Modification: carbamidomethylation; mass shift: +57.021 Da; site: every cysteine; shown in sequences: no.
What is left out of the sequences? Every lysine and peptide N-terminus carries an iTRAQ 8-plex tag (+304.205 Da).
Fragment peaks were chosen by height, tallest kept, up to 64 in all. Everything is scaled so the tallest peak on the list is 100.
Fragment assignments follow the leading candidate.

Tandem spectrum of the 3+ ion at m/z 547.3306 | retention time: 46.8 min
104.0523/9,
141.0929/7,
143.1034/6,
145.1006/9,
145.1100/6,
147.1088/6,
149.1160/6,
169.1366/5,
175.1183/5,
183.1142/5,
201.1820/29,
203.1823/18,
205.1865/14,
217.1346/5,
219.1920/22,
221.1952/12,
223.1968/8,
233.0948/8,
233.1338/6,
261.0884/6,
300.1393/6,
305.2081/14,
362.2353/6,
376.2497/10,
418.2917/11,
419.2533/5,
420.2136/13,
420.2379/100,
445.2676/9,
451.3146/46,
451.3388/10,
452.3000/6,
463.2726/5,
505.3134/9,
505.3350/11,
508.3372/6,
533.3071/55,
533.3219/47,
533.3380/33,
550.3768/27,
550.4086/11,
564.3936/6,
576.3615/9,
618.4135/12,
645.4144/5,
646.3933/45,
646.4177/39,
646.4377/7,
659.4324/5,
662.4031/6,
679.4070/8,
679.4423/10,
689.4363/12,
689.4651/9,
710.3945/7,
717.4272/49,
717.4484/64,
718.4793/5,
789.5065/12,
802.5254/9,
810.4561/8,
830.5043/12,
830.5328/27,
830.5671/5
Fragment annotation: 451.31 -> y1 +K | 550.38 -> y2 +V | 679.44 -> y3 +E | 810.46 -> y4 +M | 420.24 -> b1 +D | 533.32 -> b2 +I | 646.42 -> b3 +L | 717.45 -> b4 +A | 830.53 -> b5 +L | 662.40 -> y3-NH3 | 505.34 -> a2 | 618.41 -> a3 | 233.09 -> internal-ME-CO | 261.09 -> internal-ME | 104.05 -> immonium M
Candidate sequences:
* DILALMEVK (very strong)
Mods: only the fixed ones; Molecular formula: C60[13C]14H130N16[15N]2O20S; Matched intensity: 42%; Bond coverage: 8 of 8; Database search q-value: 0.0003; From protein: THAP domain-containing protein 11 (THAP11, A0ABI7WB54); Observed mass: 1638.970 Da; Residues the ladder does not order: none

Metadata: The origin of the sample is Felis catus. Experimental condition: time: 7 days post-infection. Digestion enzyme: trypsin. The measurements were made on TripleTOF 5600.